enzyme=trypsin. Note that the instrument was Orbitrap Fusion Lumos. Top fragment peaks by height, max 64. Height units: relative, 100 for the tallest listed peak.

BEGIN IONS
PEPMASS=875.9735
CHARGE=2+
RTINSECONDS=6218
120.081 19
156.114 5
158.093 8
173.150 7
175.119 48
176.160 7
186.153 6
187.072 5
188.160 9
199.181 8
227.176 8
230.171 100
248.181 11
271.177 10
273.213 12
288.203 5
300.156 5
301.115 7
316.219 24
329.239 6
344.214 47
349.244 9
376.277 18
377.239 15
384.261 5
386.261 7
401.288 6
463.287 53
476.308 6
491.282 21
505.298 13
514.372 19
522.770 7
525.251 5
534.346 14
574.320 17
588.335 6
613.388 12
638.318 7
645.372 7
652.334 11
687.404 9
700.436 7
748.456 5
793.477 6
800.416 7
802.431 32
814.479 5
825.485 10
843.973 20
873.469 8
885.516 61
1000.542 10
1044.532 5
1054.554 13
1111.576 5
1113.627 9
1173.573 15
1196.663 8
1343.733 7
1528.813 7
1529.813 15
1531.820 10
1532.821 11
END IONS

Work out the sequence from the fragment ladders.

Precursor (2+) at m/z 875.9735: neutral mass 1749.932 Da.

For the y series, read from the C-terminus and start from water plus a proton (19.018):
y1 175.119: +156.101 = R
y2 288.203: +113.084 = L/I
y3 401.288: +113.085 = L/I
y4 514.372: +113.084 = L/I
y ion 700.436: +186.064 = tentatively W, or A + D, or E + G, order unknown
y ion 814.479: +114.043 = N
y ion 885.516: +71.037 = A
y ion 1000.542: +115.026 = D
y ion 1113.627: +113.085 = L/I
MH+ exceeds the last y ion by 637.31, corresponding to an unread stretch

b series read N-terminus first; origin at a proton (1.007):
b1 344.214: +343.207 = N with the terminal +229.16
b2 491.282: +147.068 = F
b3 638.318: +147.036 = M(+15.99)

Putting the steps together: (tmt)-NFM(ox)LDAN<gap 186.064>LLLR. This is not a full sequence. L = Leu or Ile.

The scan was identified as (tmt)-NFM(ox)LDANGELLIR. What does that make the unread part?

GE weighs 186.064, for the gap of 186.064.
The peptide's calculated mass is 1749.929 Da.

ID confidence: 99%
Ion assignments:
y1	175.119
y2	288.203
y3	401.288
y4	514.372
y6	700.436
y7	814.479
y8	885.516
y9	1000.542
y10	1113.627
b1	344.214
b2	491.282
b3	638.318
y1-NH3	158.093
y2-NH3	271.177
y3-NH3	384.261
y11-CH4SO	1196.663
y12-CH4SO	1343.733
b3-CH4SO	574.320
b4-CH4SO	687.404
b5-CH4SO	802.431
b6-CH4SO	873.469
b8-CH4SO	1044.532
b9-CH4SO	1173.573
a1	316.219
a2	463.287
p-CH4SO++	843.973
DA internal	187.072
LL-CO internal	199.181
LL internal	227.176
LDA internal	300.156
DAN internal	301.115
imm F	120.081
tag ion	230.171